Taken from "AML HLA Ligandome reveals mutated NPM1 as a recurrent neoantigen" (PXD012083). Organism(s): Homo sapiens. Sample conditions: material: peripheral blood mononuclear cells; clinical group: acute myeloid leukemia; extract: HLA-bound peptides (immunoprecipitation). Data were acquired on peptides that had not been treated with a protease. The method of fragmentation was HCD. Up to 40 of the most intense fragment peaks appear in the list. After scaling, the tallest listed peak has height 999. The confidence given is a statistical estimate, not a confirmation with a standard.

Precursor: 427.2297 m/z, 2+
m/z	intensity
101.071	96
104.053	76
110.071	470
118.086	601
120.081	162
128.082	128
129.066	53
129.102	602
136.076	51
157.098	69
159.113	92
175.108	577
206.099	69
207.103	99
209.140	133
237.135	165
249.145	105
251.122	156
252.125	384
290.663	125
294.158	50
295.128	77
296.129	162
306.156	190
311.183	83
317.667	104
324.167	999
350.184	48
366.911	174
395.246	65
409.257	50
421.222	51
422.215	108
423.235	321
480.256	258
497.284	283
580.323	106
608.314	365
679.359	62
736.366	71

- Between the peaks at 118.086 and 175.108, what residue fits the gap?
  They sit 57.022 apart, and that matches glycine (G) (residue mass 57.021).

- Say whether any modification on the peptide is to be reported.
  No reportable modification.

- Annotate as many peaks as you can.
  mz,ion
101.07,Imm-Q
110.07,Imm-H
118.09,y1
129.07,int AG
157.10,y2-H2O
159.11,a2
175.11,y2
209.14,int VH-CO
237.14,int VH
294.16,int HVG
306.16,b3-H2O
324.17,b3
422.22,int HVGQ
423.24,b4
480.26,b5
580.32,a6
608.31,b6
679.36,b7

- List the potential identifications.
  SVHVGQAGV [firm]

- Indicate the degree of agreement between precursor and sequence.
  The calculated value is m/z 427.2300, and the resulting error is -0.6 ppm.

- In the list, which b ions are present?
  b3, b4, b5, b6 and b7.